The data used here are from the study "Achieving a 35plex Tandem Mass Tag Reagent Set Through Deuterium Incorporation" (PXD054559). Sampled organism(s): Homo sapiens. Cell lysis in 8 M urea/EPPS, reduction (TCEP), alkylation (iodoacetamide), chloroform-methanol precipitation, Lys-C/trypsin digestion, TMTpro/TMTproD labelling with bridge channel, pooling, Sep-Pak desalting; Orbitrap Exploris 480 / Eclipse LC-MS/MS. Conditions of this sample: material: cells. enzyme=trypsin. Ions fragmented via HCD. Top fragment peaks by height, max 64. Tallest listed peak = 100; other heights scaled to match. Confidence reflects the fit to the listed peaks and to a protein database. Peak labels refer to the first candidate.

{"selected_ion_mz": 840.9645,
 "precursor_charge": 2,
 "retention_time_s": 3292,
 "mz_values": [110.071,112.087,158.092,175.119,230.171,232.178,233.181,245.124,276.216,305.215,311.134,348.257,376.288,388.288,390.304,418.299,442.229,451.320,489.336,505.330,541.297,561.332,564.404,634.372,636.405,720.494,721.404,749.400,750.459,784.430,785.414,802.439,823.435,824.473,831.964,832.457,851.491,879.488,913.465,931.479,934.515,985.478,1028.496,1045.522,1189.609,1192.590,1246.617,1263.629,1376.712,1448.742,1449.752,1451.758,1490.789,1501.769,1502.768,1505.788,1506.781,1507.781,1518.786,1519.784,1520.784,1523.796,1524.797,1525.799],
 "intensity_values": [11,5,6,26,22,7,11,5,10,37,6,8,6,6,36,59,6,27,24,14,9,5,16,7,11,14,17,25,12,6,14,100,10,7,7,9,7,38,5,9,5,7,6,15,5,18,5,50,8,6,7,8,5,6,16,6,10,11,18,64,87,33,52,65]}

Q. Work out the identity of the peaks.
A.
immonium R-NH3: 112.087
y1-NH3: 158.092
y1: 175.119
y2-NH3: 245.124
cleaved tag: 305.215
a1: 390.304
b1: 418.299
internal-PGSSL: 442.229
b2: 489.336
internal-PGSSLV: 541.297
y5: 561.332
b3: 636.405
y8-H2O: 784.430
y8-NH3: 785.414
y8: 802.439
p-H2O++: 831.964
p-NH3++: 832.457
a5: 851.491
b5: 879.488
y9-H2O: 913.465
y9: 931.479
y10-NH3: 1028.496
y10: 1045.522
b9-H2O: 1189.609
y11: 1192.590
y12-NH3: 1246.617
y12: 1263.629

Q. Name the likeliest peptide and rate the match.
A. [TMTpro]-IAFNEPGSSLVSR (very strong, 99%)

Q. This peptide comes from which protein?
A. Glucosamine-6-phosphate deaminase 1 (GNPDA1, P46926), residues 144 to 156 (shared; other genes: 1).

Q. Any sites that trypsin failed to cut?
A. None were missed.